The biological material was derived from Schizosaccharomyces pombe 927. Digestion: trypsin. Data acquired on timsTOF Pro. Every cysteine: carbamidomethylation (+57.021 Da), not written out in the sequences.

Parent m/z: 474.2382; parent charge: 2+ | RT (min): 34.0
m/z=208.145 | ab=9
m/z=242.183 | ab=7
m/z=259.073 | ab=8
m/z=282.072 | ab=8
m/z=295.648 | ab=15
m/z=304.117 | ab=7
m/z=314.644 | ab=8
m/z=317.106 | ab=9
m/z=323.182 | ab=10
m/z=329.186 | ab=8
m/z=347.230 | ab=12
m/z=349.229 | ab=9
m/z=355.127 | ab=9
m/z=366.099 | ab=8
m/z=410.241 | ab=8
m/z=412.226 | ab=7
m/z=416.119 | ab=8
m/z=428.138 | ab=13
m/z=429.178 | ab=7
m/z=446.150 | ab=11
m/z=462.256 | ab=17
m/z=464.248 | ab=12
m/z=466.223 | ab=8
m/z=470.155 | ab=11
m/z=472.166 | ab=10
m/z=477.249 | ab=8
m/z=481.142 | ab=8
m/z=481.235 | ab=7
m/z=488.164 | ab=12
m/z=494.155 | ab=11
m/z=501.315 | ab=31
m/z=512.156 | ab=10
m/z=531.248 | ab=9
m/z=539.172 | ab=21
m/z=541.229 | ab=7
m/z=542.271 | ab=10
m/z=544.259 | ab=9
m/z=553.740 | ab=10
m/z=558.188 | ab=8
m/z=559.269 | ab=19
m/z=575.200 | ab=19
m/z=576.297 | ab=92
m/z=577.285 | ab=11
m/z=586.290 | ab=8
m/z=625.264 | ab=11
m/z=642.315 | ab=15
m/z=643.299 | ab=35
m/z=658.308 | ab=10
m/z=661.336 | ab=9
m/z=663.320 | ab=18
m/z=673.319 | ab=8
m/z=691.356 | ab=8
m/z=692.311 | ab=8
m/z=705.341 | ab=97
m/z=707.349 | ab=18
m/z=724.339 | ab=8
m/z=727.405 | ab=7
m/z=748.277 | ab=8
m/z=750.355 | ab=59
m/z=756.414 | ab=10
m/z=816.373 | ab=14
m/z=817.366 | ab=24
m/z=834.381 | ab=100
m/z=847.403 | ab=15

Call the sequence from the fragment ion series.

The neutral mass of the precursor (m/z 474.2382, 2+) is 946.462 Da.

y ladder, read from the C-terminal end, beginning with water plus a proton (19.018):
y 347.230: +328.212 = an open gap
y 462.256: +115.026 = D
y 576.297: +114.041 = N
y 705.341: +129.044 = E
y 834.381: +129.040 = E
Intact peptide (MH+) less the final y ion: 113.09 = L/I

These singly charged ions give only part of the sequence: LEEND(328.212 Da). I and L are not distinguished.

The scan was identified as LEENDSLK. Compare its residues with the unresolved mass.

SLK weighs 328.211, for the gap of 328.212.
Peptide mass: 946.461 Da (calculated).

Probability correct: 0.99
Marked peaks: [(347.230, "y3"), (462.256, "y4"), (576.297, "y5"), (705.341, "y6"), (834.381, "y7"), (559.269, "y5-NH3"), (816.373, "y7-H2O"), (817.366, "y7-NH3"), (446.150, "internal ENDS"), (488.164, "internal EEND")]